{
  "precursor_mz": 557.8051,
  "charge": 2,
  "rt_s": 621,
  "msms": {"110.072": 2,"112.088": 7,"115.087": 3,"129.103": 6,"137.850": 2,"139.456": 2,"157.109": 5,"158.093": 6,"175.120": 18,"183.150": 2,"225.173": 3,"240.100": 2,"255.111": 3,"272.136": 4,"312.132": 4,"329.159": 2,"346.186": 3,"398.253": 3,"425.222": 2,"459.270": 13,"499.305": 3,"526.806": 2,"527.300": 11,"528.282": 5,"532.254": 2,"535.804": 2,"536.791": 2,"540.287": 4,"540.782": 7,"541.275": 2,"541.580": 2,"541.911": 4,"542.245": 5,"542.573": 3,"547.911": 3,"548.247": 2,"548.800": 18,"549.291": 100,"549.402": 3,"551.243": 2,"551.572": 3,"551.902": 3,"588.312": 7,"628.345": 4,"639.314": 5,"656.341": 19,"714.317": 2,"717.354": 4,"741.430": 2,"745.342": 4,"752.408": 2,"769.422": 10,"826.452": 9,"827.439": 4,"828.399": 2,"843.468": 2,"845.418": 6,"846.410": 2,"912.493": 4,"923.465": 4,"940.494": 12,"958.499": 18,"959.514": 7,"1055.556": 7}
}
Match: RLQEELGNR (0.99)
Mods: none; Elemental formula: C45H79N17O16; Monoisotopic mass: 1113.5891 Da; Share of listed intensity explained: 72%; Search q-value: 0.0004; Observed mass: 1113.596 Da
Interpreted peaks: 112.088 -> imm. R-NH3, 157.109 -> y(1)-H2O, 158.093 -> y(1)-NH3, 175.120 -> y(1), 272.136 -> y(2)-NH3, 329.159 -> y(3)-NH3, 346.186 -> y(3), 398.253 -> b(3), 459.270 -> y(4), 499.305 -> a(4), 527.300 -> b(4), 548.800 -> precursor-H2O++, 549.291 -> precursor-NH3++, 588.312 -> y(5), 628.345 -> a(5), 639.314 -> b(5)-NH3, 656.341 -> b(5), 717.354 -> y(6), 741.430 -> a(6), 769.422 -> b(6), 826.452 -> b(7), 828.399 -> y(7)-NH3, 845.418 -> y(7), 912.493 -> a(8), 923.465 -> b(8)-NH3, 940.494 -> b(8), 958.499 -> y(8)

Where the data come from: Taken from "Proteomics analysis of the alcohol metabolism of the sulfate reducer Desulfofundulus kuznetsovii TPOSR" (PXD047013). This one is from Desulfofundulus sp. TPOSR. Sample details: strain: TPOSR (DSM 110707); genome: GCF_011393055.1; material: cells; time: mid-exponential phase. Digested with trypsin. Acquired on Orbitrap Exploris 480 with HCD.